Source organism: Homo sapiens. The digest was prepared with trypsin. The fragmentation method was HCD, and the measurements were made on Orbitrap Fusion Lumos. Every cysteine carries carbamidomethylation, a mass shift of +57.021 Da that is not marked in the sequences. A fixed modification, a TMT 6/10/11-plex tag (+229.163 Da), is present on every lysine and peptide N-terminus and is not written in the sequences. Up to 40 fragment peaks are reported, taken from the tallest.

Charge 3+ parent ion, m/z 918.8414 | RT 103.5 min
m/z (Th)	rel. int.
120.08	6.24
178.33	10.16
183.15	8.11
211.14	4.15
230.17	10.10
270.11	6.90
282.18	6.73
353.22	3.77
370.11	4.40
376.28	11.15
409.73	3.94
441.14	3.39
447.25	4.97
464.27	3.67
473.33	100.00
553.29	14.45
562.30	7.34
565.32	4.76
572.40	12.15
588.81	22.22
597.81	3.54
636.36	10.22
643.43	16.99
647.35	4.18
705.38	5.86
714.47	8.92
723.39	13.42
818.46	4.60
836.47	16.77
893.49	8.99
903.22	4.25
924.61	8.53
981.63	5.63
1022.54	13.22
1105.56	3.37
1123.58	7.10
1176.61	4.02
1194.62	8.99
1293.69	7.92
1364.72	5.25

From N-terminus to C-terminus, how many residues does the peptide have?
A total of 23 residues.

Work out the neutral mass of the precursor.
M = (m/z − 1.00728) × 3 = 2753.502 Da.

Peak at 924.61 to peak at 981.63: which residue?
Gap 57.02: glycine (G), residue mass 57.02.

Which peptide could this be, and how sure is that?
1) AYTASLGETAVAFDFGPLAAVPK [99%]

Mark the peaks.
376.28 (y1) | 473.33 (y2) | 572.40 (y3) | 643.43 (y4) | 714.47 (y5) | 924.61 (y7) | 981.63 (y8) | 464.27 (b2) | 565.32 (b3) | 636.36 (b4) | 723.39 (b5) | 836.47 (b6) | 893.49 (b7) | 1022.54 (b8) | 1123.58 (b9) | 1194.62 (b10) | 1293.69 (b11) | 1364.72 (b12) | 705.38 (b5-H2O) | 818.46 (b6-H2O) | 1176.61 (b10-H2O) | 183.15 (int(PL-CO)) | 211.14 (int(PL)) | 282.18 (int(PLA)) | 353.22 (int(PLAA)) | 120.08 (imm F) | 230.17 (intact tag)

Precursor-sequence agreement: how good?
We calculate m/z 918.8421, so the error is -0.8 ppm.

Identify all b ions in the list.
b2, b3, b4, b5, b6, b7, b8, b9, b10, b11 and b12.

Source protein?
Nuclear pore complex protein Nup88 (NUP88, Q99567), residues 229 to 251.

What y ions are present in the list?
y1, y2, y3, y4, y5, y7 and y8.